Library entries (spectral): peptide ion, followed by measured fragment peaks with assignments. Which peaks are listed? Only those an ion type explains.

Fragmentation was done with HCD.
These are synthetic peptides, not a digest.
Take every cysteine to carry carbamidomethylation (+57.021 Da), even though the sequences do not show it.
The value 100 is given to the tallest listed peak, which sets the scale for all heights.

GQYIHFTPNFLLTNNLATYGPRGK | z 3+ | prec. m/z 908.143
110.071	43	imm(H)
120.081	100	imm(F)
129.102	76	y1-H2O
136.076	48	imm(Y)
147.112	17	y1
186.086	26	b2
212.101	31	int. PN
215.138	23	int. LT
216.095	20	int. TN
349.149	37	b3
514.310	36	y5
599.290	27	b5
603.288	27	b10²⁺
677.366	36	y6
746.361	26	b6
847.405	67	b7
849.454	100	y8
962.525	18	y9
1076.571	35	y10
1190.620	45	y11
1205.563	37	b10
1274.640	17	y12-NH3
1291.669	62	y12
1318.653	18	b11
1387.735	22	y13-NH3
1404.742	33	y13
P(correct): 0.99

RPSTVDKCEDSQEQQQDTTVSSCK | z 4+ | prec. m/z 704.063
101.071	24	imm(Q)
129.102	19	y1-H2O
307.143	37	y2
394.174	47	y3
442.242	19	b4
481.207	100	y4
537.251	22	b9²⁺
541.310	28	b5
580.275	56	y5
594.770	51	b10²⁺
638.289	27	b11²⁺
656.334	45	b6
681.322	56	y6
693.310	15	b12-H2O²⁺
693.803	26	b12-NH3²⁺
702.314	44	b12²⁺
757.831	18	b13-H2O²⁺
758.327	28	y19³⁺
766.838	44	b13²⁺
767.339	48	b13²⁺+i
782.370	57	y7
784.421	16	b7
822.352	19	b14-NH3²⁺
830.870	31	b14²⁺
886.380	14	y23³⁺
894.890	21	b15²⁺
897.398	63	y8
1008.429	21	y9-NH3
1025.464	32	y9
1188.536	15	b10
P(correct): 0.99

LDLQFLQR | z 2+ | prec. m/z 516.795
101.071	4	imm(Q)
120.081	12	imm(F)
175.119	32	y1
201.123	100	a2
229.118	21	b2
242.150	9	int. LQ
286.150	8	y2-NH3
303.177	18	y2
314.207	45	a3
389.218	5	int. LQF
416.262	12	y3
546.306	4	y4-NH3
563.330	39	y4
674.366	12	y5-NH3
691.387	28	y5
804.472	25	y6
902.479	4	y7-NH3
919.500	21	y7
P(correct): 0.99